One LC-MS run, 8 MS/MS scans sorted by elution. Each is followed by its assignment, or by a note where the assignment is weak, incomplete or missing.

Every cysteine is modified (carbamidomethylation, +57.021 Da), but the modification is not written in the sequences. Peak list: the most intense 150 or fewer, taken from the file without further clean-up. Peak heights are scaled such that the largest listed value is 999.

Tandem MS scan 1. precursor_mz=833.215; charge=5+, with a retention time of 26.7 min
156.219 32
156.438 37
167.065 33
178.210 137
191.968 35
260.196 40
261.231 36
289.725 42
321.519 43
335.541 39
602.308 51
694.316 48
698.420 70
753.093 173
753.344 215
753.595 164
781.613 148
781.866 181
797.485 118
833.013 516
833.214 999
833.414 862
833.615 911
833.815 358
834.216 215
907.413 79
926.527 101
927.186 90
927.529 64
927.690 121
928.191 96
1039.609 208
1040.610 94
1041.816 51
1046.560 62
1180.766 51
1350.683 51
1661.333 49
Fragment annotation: y_2 = 260.196; b_6 = 602.308; y_7 = 698.420; y_8 = 797.485; precursor 5+ = 833.013; precursor 5+ isotope = 833.214; precursor 5+ 2nd isotope = 833.414; precursor 5+ 3rd isotope = 833.615; y_9 = 926.527; y_9 isotope = 927.529; y_10 = 1039.609; y_10 isotope = 1040.610; y_19 2+ = 1046.560
Sequence: RVAGSMVASGDM(+15.99)AHATHPNYPERHEPGHLIEVNAGPVLK selected as M+1 [0.40] / RVAGSMVASGDM(+15.99)AHATHPN(+0.98)YPERHEPGHLIEVNAGPVLK [0.10]
The extra dalton could be deamidation or an isotope peak.

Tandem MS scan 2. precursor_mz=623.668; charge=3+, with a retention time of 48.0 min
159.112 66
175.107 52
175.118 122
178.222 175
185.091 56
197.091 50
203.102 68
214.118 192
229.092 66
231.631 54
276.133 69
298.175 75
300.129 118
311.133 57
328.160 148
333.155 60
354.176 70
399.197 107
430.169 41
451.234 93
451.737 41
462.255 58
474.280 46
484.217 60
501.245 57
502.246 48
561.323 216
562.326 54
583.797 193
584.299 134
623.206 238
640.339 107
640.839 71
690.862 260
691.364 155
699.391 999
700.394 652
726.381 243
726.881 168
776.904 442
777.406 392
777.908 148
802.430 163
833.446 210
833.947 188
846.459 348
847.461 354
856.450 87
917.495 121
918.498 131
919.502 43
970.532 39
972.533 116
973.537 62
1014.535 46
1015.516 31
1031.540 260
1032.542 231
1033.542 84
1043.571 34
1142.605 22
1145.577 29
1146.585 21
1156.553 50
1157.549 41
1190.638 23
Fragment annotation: a_2 = 175.107; y_1 = 175.118; b_2-H2O = 185.091; b_2 = 203.102; b_3-H2O = 298.175; y_11 2+ = 583.797; y_11 2+ isotope = 584.299; y_12 2+ = 640.339; y_12 2+ isotope = 640.839; y_13 2+ = 690.862; y_13 2+ isotope = 691.364; y_14 2+ = 726.381; y_14 2+ isotope = 726.881; y_15 2+ = 776.904; y_15 2+ isotope = 777.406; y_15 2+ 2nd isotope = 777.908; y_16 2+ = 833.446; y_16 2+ isotope = 833.947; b_9 = 846.459; b_9 isotope = 847.461
Sequence: TTITATLGSTFASIRGDR selected as M+1 [0.90]
Formula: C79H134N24O28
Matched intensity: 41%

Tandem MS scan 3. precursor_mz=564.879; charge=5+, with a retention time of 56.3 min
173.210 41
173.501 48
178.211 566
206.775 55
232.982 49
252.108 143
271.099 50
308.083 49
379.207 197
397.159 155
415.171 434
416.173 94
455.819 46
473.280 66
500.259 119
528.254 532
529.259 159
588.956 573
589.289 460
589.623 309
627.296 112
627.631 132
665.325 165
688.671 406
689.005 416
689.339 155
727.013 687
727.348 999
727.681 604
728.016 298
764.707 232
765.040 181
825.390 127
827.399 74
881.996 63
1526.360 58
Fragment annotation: b_2 = 252.108; y_3 = 379.207; b_3-H2O = 397.159; b_3 = 415.171; b_3 isotope = 416.173; a_4 = 500.259; b_4 = 528.254; b_4 isotope = 529.259; y_14 3+ = 588.956; y_14 3+ isotope = 589.289; y_14 3+ 2nd isotope = 589.623; y_15 3+ = 627.296; y_15 3+ isotope = 627.631; y_17 3+ = 688.671; y_17 3+ isotope = 689.005; y_17 3+ 2nd isotope = 689.339; y_18 3+ = 727.013; y_18 3+ isotope = 727.348; y_18 3+ 2nd isotope = 727.681; y_18 3+ 3rd isotope = 728.016; y_19 3+ = 764.707; y_19 3+ isotope = 765.040; y_7 = 825.390; b_7 = 827.399
Sequence: HNYLLDAIDHRFDRIDESMVFGR selected as M+1 [0.90]
Formula: C124H187N37O37S
Matched intensity: 86%

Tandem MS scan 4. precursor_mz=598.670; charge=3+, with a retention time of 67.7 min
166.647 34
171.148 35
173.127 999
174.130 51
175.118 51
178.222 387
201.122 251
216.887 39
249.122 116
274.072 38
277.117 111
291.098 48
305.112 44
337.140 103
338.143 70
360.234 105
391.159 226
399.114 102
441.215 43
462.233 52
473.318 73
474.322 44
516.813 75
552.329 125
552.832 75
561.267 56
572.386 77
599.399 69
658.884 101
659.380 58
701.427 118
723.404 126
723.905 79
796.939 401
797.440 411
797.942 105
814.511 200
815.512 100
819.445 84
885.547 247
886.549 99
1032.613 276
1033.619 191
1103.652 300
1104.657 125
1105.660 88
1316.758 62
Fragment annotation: a_2 = 173.127; a_2 isotope = 174.130; y_1 = 175.118; b_2 = 201.122; int(FE-CO) = 249.122; int(FE) = 277.117; y_3 = 360.234; int(FEN) = 391.159; y_4 = 473.318; y_4 isotope = 474.322; y_9 2+ = 516.813; y_10 2+ = 552.329; y_10 2+ isotope = 552.832; y_5 = 572.386; y_12 2+ = 658.884; y_12 2+ isotope = 659.380; y_6 = 701.427; y_13 2+ = 723.404; y_13 2+ isotope = 723.905; y_14 2+ = 796.939; y_14 2+ isotope = 797.440; y_14 2+ 2nd isotope = 797.942; y_7 = 814.511; y_7 isotope = 815.512; y_8 = 885.547; y_8 isotope = 886.549; y_9 = 1032.613; y_9 isotope = 1033.619; y_10 = 1103.652; y_10 isotope = 1104.657; y_10 2nd isotope = 1105.660; y_12 = 1316.758
Sequence: TVFENVAFALEVIGKR selected as M+1 [0.99]
Formula: C83H133N21O23
Matched intensity: 82%

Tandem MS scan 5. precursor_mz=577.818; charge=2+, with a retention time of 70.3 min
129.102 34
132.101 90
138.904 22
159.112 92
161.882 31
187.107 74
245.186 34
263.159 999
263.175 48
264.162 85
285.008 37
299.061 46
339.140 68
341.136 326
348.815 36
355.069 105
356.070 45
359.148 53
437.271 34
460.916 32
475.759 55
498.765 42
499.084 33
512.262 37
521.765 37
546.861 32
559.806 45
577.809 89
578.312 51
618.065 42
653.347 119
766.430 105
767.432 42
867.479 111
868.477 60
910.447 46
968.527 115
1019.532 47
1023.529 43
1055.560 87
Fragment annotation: y_1 = 132.101; a_2 = 159.112; b_2 = 187.107; y_2 = 245.186; y_6 = 653.347; y_7 = 766.430; y_7 isotope = 767.432; y_8 = 867.479; y_8 isotope = 868.477; b_9 = 910.447; y_9 = 968.527; b_10 = 1023.529; y_10 = 1055.560
Sequence: VSTTLTDLGLL, carrying a sodium ion in place of a proton (+21.982 Da) at an undetermined site [0.90]

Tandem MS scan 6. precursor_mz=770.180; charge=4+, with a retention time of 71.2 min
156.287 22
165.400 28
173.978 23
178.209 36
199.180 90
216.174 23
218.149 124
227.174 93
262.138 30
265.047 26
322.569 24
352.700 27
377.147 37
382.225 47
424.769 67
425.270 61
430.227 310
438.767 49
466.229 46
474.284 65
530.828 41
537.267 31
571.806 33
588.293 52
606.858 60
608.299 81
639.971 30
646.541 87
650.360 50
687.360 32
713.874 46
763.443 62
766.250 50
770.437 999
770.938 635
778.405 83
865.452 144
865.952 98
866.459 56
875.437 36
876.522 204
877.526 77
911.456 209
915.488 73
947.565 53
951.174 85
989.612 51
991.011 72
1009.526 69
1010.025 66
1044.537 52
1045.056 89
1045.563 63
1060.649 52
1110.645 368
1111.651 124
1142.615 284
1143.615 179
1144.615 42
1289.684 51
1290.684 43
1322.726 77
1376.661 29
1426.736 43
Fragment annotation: a_2 = 199.180; b_2 = 227.174; y_2 = 262.138; b_7 2+ = 382.225; b_8 2+ = 438.767; y_4 = 466.229; b_10 2+ = 530.828; y_5 = 537.267; y_12 2+ = 571.806; y_6 = 608.299; y_14 2+ = 713.874; b_7 = 763.443; y_8 = 778.405; y_17 2+ = 865.452; y_17 2+ isotope = 865.952; y_17 2+ 2nd isotope = 866.459; b_8 = 876.522; b_8 isotope = 877.526; b_9 = 989.612; y_21 2+ = 1044.537; b_10 = 1060.649; y_12 = 1142.615; y_12 isotope = 1143.615; y_12 2nd isotope = 1144.615; y_13 = 1289.684; y_13 isotope = 1290.684; y_14 = 1426.736
Sequence: LLAPRDPILASTVFGVHFPGPLGLAAGFDK selected as M+1 [0.90]
Formula: C146H226N36O37
Matched intensity: 33%

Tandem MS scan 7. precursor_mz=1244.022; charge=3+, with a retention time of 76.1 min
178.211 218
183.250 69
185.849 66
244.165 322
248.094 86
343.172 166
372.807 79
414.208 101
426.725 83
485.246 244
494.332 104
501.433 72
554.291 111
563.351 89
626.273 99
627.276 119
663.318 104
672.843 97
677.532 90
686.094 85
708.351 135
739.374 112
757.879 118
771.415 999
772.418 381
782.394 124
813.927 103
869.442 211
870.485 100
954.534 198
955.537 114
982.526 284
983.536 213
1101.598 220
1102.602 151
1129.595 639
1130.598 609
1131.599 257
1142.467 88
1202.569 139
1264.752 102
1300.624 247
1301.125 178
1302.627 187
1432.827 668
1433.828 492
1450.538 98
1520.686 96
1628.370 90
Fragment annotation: int(PALLV) = 494.332; int(PAPALL) = 563.351; b_14-H2O 2+ = 663.318; y_7 = 771.415; y_7 isotope = 772.418; b_17 2+ = 813.927; y_8 = 870.485; y_12 = 1264.752; y_14 = 1432.827; y_14 isotope = 1433.828
Sequence: LSFPSAHATSTTAAAVLLAQTTGVPAPALLVPPMALSR selected as M+1 [0.60]

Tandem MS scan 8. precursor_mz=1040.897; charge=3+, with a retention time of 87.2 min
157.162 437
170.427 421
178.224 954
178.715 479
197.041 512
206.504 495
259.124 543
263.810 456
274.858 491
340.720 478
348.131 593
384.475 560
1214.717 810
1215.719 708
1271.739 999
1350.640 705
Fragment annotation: y_11 = 1214.717; y_11 isotope = 1215.719; y_12 = 1271.739; b_12 = 1350.640
Sequence: RTETVDGFETTLGTNLLGPFALTNLLLGR selected as M+1 [0.60]

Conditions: Species of origin: Mycolicibacterium smegmatis. Sample details: material: cells; genotype: ApeB-FLAG; treatment: anhydrotetracycline induction; dose: 10 ng/mL anhydrotetracycline; time: stationary phase (24 h); medium: Middlebrook 7H9 with 0.2% glycerol and 0.05% Tween 80; extract: anti-FLAG immunoprecipitation eluate. Proteolysis: trypsin. Mass spectrometer: Orbitrap Fusion Lumos. Fragmentation method: HCD.